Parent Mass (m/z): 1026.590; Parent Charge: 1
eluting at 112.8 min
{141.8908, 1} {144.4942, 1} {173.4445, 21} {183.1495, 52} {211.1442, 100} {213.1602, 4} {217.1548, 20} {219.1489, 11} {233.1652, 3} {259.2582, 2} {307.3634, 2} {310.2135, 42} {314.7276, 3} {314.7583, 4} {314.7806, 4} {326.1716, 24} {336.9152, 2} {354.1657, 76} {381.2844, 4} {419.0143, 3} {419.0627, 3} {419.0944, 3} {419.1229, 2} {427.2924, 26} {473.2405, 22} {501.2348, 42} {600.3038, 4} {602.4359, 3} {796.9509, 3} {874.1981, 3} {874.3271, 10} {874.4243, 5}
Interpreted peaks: 354.1657 b3 | 501.2348 b4 | 310.2135 int. VPL | 427.2924 y4 | 326.1716 a3 | 473.2405 a4 | 217.1548 y2 | 600.3038 b5
Best candidate: [Gln->pyro-Glu]-QEIFVPLVV
ID confidence: firm, 99%
Mods: cyclisation to pyroglutamate on the N-terminus
Chemical formula: C51H79N9O13
Calculated mass: 1025.5797 Da
Explained intensity: 51%
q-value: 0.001
Taxon: Homo sapiens
Stretches of unproven order: Q1-I3, P6-L7

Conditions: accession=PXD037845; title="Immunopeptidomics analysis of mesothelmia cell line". This sample is of Homo sapiens origin. No protease was added before measurement. The instrument in this experiment was Orbitrap Fusion.